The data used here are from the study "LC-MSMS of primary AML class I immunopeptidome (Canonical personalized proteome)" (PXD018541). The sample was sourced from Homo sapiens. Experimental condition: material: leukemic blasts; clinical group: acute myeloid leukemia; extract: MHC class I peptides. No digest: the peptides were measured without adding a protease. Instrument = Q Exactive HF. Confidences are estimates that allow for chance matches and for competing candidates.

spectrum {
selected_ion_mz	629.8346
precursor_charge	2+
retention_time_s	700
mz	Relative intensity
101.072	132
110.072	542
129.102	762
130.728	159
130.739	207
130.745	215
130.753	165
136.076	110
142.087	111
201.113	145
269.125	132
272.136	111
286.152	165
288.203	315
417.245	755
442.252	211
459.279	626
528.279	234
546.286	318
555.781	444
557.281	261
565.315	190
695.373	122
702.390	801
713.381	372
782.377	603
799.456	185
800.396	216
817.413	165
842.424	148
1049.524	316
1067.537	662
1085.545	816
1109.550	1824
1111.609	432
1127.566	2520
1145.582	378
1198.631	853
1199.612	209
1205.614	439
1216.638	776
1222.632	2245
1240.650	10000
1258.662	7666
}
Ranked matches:
1. ERRDREERL (confident)
Mods: none
Elemental formula: C49H87N21O18
Calculated mass: 1257.6538 Da
Observed mass: 1257.655 Da
Stretches of unproven order: none
Identified fragments:
ion	m/z
y2	288.203
y3	417.245
y4	546.286
y5	702.390
y6	817.413
y8^2	565.315
b2	286.152
b3	442.252
b4	557.281
b5	713.381
b6	842.424
b8	1127.566
y4-H2O	528.279
y6-NH3	800.396
y8-H2O	1111.609
b2-NH3	269.125
b5-H2O	695.373
b8-H2O	1109.550
b8-NH3^2	555.781
prec	1258.662